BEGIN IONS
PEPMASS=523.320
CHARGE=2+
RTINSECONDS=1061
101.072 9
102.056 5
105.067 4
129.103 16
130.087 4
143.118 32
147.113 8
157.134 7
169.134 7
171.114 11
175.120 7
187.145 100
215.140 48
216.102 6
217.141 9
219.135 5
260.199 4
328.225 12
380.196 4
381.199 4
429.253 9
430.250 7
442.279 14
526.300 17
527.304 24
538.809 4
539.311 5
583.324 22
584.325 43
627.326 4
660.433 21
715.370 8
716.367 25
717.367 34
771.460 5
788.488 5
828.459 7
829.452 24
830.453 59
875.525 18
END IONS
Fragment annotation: 147.113 -> y1 +K, 260.199 -> y2 +L, 660.433 -> y6, 788.488 -> y7 +Q, 875.525 -> y8 +S, 171.114 -> b2 +GL, 129.103 -> y1-H2O, 130.087 -> y1-NH3, 771.460 -> y7-NH3, 143.118 -> a2, 101.072 -> Imm-Q
Proposed sequence: GLSQSTVILK
ID confidence: very high, 99%
Chemical formula: C46H84N12O15
Backbone bonds with an ion: 5 of 9
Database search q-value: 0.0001
Source protein: Binding-protein-dependent transport system inner membrane component (DEACI_2837, A0A8S0WPU0)
Observed mass: 1044.625 Da
Stretches of unproven order: G1-L2, S5-I8

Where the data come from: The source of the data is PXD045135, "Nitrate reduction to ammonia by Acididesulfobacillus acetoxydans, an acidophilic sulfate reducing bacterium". The sample was taken from Acididesulfobacillus acetoxydans. Sample conditions: strain: DSM 29876; material: cells; medium: anoxic basal medium with glycerol and yeast extract; time: mid-exponential phase; treatment: sulfate as electron acceptor (20 mM sulfate). Enzymatic digestion was performed using trypsin. Instrument: Orbitrap Exploris 480, HCD.